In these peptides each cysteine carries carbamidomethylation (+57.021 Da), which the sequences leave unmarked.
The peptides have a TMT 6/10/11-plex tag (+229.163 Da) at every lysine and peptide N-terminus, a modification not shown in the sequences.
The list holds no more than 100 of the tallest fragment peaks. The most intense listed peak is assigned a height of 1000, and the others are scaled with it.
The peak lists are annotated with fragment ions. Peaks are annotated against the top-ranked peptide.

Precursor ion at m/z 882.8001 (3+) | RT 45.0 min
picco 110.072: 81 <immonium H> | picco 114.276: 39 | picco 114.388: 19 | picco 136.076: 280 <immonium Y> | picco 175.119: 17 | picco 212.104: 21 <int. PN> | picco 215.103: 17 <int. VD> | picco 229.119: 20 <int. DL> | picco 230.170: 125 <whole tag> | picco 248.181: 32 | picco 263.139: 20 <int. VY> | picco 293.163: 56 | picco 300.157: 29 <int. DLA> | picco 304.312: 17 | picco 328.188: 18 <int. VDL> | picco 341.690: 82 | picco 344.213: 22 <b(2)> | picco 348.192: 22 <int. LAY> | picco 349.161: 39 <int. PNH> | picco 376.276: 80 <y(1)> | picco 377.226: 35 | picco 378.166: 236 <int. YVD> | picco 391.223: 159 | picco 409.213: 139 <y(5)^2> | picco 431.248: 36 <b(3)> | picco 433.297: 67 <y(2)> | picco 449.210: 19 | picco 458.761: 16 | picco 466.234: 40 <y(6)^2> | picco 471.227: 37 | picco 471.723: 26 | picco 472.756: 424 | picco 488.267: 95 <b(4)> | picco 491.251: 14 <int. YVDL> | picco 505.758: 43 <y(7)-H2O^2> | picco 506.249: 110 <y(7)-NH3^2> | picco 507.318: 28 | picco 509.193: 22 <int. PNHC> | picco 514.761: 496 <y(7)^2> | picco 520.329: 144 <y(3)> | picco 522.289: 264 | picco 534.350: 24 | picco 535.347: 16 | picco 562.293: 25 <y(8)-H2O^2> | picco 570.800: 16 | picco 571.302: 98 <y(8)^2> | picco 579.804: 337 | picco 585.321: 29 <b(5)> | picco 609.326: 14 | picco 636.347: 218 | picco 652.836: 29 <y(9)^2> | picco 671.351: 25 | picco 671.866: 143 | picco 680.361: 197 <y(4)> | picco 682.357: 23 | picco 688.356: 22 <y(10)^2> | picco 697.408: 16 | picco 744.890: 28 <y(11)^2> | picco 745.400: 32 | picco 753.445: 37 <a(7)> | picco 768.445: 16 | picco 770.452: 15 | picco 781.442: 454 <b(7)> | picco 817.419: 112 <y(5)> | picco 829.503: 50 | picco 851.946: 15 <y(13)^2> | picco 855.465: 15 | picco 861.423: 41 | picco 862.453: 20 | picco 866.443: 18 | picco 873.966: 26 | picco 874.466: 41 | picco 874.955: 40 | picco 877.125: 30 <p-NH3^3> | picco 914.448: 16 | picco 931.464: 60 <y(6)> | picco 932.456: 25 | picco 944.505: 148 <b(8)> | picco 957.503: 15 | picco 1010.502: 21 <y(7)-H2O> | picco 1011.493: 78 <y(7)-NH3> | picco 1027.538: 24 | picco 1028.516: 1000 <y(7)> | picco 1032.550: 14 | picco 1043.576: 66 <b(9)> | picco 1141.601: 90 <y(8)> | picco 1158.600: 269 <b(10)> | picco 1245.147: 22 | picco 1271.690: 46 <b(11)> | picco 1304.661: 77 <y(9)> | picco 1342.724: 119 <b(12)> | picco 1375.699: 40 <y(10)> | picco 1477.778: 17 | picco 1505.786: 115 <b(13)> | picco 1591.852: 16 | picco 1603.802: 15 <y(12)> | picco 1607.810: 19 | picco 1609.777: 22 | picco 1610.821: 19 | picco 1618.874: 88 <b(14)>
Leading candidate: GGSGPPVYVDLAYIPNHCSGK 0.99
Mods: only the fixed ones
Theoretical neutral mass: 2645.3678 Da
Precursor error: +4.0 ppm
Organism: Rattus norvegicus
Measured neutral mass: 2645.378 Da
Order taken from the database: G1-G2, P6-V7

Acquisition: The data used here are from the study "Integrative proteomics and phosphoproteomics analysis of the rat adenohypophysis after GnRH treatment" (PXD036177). The specimen is from Rattus norvegicus. Recorded for this sample: material: adenohypophysis; multiplexed conditions: negative control and GnRH (gonadorelin) treated. Proteolytic enzyme: trypsin. Spectra from Q Exactive HF, fragmentation method HCD.